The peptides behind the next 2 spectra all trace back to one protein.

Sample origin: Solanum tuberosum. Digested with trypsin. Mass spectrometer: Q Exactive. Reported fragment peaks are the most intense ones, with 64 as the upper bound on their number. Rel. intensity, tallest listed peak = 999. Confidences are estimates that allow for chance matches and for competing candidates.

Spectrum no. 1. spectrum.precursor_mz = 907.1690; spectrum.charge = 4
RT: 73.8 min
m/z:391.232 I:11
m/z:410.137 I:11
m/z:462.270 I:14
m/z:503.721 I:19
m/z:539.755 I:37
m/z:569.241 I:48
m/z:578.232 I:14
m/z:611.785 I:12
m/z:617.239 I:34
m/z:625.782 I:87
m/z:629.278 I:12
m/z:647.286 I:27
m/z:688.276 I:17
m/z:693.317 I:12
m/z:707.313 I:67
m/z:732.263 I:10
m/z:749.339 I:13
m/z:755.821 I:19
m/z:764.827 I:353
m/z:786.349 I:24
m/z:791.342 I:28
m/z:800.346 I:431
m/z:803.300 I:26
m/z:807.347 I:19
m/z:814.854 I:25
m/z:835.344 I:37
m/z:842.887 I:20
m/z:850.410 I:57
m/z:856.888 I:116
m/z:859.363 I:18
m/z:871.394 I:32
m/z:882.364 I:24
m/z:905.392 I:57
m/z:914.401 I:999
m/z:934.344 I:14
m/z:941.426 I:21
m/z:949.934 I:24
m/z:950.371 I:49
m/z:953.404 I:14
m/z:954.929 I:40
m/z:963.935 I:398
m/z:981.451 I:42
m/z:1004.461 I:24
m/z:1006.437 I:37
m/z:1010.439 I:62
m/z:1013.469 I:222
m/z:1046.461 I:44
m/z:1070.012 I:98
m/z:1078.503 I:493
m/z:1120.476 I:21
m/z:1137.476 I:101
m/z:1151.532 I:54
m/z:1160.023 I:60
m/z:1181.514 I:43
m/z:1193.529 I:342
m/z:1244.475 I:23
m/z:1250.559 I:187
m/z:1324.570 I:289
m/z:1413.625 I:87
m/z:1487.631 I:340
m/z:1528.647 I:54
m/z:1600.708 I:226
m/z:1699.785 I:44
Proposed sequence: GDHVTHPDFMLYDALDVVLYMDPMC[+57.0215]LDAFPK - near certain, 99%
Annotation:
391.232  y3
410.137  int. YMD
462.270  y4
503.721  b9^2+
539.755  y9^2+
569.241  b10^2+
617.239  int. PMC[+57.0215]LD
625.782  b11^2+
629.278  b6-H2O
647.286  b6
688.276  int. PMC[+57.0215]LDA
707.313  b12^2+
755.821  b13-H2O^2+
764.827  b13^2+
791.342  b14-H2O^2+
800.346  b14^2+
850.410  y7
856.888  b15^2+
859.363  b8
905.392  b16-H2O^2+
914.401  b16^2+
954.929  b17-H2O^2+
963.935  b17^2+
981.451  y8
1004.461  b18-H2O^2+
1006.437  b9
1013.469  b18^2+
1070.012  b19^2+
1078.503  y9
1137.476  b10
1151.532  b20^2+
1193.529  y10
1250.559  b11
1324.570  y11
1413.625  b12
1487.631  y12
1528.647  b13
1600.708  y13
1699.785  y14

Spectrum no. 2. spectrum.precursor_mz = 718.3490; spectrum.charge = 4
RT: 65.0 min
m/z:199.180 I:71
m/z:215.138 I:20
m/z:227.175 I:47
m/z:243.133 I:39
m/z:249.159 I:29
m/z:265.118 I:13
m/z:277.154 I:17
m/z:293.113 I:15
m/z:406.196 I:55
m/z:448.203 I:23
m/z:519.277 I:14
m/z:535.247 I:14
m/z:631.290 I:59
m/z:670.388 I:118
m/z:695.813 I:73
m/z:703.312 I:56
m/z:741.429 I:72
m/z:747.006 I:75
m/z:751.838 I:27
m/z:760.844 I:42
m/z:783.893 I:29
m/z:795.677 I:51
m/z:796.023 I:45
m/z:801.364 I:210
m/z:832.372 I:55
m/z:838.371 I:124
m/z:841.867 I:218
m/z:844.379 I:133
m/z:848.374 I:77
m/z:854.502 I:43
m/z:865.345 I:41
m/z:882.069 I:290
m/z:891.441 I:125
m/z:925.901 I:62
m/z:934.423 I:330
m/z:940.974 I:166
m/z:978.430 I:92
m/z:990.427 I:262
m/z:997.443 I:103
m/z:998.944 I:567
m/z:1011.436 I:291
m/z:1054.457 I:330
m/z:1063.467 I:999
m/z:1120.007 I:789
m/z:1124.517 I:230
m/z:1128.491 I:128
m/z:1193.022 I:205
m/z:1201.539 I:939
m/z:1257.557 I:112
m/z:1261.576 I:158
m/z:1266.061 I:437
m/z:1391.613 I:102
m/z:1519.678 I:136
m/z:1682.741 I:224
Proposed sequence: LLLEYLEEK[+57.0215]YEEHLYERDEGDK - very likely, 90%
Annotation:
199.180  a2
215.138  int. LE-CO
227.175  b2
243.133  int. LE
249.159  int. YL-CO
265.118  int. EY-CO
277.154  int. YL
293.113  int. EY
406.196  int. LEY
448.203  y4
519.277  int. LLEY
631.290  y10^2+
695.813  y11^2+
747.006  y17^3+
801.364  y18^3+
841.867  y13^2+
844.379  y19^3+
848.374  y7
882.069  y20^3+
934.423  y14^2+
990.427  y15-NH3^2+
998.944  y15^2+
1011.436  y8
1054.457  y16-H2O^2+
1063.467  y16^2+
1120.007  y17^2+
1124.517  y9
1193.022  y18-NH3^2+
1201.539  y18^2+
1257.557  y19-NH3^2+
1261.576  y10
1266.061  y19^2+

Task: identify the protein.
Glutathione S-transferase class-mu 26 kDa isozyme (P08515, Schistosoma japonicum).

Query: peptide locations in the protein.
LLLEYLEEKYEEHLYERDEGDK (19-40), GDHVTHPDFMLYDALDVVLYMDPMCLDAFPK (145-175).

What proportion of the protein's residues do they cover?
53/218 residues (24%).